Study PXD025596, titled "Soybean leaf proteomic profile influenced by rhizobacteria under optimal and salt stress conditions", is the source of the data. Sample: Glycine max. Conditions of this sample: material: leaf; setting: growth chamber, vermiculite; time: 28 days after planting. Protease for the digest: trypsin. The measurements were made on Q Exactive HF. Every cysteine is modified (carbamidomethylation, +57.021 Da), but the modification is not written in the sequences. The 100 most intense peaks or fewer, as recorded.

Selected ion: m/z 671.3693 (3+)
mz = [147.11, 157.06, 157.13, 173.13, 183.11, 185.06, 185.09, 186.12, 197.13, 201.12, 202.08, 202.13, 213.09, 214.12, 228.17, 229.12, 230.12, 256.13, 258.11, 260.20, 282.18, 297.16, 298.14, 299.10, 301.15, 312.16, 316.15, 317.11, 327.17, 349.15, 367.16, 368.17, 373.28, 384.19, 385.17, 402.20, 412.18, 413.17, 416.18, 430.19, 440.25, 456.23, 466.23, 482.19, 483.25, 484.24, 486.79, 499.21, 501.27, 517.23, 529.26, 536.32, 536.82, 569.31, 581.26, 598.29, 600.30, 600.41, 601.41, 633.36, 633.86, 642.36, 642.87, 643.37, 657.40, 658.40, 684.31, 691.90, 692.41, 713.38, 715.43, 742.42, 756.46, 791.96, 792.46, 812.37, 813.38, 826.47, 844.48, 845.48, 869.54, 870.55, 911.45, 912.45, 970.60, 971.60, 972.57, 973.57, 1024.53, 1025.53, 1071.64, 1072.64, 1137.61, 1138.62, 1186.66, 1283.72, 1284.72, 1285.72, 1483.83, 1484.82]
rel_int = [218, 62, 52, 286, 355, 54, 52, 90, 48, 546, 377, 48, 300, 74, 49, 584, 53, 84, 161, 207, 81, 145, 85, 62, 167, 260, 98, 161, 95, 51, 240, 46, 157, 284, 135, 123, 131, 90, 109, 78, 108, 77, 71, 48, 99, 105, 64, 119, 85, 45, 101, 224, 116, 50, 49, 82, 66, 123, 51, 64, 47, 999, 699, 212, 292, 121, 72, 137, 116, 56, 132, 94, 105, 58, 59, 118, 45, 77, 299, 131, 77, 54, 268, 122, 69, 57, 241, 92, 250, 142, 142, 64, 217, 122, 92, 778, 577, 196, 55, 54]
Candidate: LDSNVTVPDVKEDQVLIK (confident)
Modifications: none
Monoisotopic mass: 2011.0837 Da
Explained intensity: 67%
Cleavages seen: 15 of 17
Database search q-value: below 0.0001
Source protein: Enoyl reductase (ER) domain-containing protein (LOC100780585, I1N1G8)
Protein positions: 103-120
Stretches of unproven order: L1-D2, Q14-V15
Marked peaks:
  147.11 y1
  185.09 int PD-CO
  186.12 int NV-CO
  197.13 int VP
  201.12 a2
  202.08 int SN
  202.13 a2 isotope
  213.09 int PD
  214.12 int NV
  228.17 int VK
  229.12 b2
  230.12 b2 isotope
  260.20 y2
  298.14 b3-H2O
  299.10 int DSN-H2O
  301.15 int SNV
  312.16 int VPD
  316.15 b3
  317.11 int DSN
  373.28 y3
  402.20 a4
  412.18 b4-H2O
  413.17 b4-NH3
  416.18 int DSNV
  430.19 b4
  440.25 int PDVK
  486.79 y8^2
  529.26 b5
  536.32 y9^2
  536.82 y9^2 isotope
  600.41 y5
  601.41 y5 isotope
  633.36 y11-H2O^2
  633.86 y11-H2O^2 isotope
  642.36 y11^2
  642.87 y11^2 isotope
  643.37 y11^2 2nd isotope
  691.90 y12^2
  692.41 y12^2 isotope
  715.43 y6
  742.42 y13^2
  791.96 y14^2
  792.46 y14^2 isotope
  826.47 y7-H2O
  844.48 y7
  845.48 y7 isotope
  972.57 y8
  973.57 y8 isotope
  1071.64 y9
  1072.64 y9 isotope
  1186.66 y10
  1283.72 y11
  1284.72 y11 isotope
  1285.72 y11 2nd isotope
  1483.83 y13
  1484.82 y13 isotope
Likely co-fragmented peptide: AADLTLVPSAAIAK, 2+, precursor 670.89. Ions: b3 258.11, y7 657.40, y8 756.46, y9 869.54, y10 970.60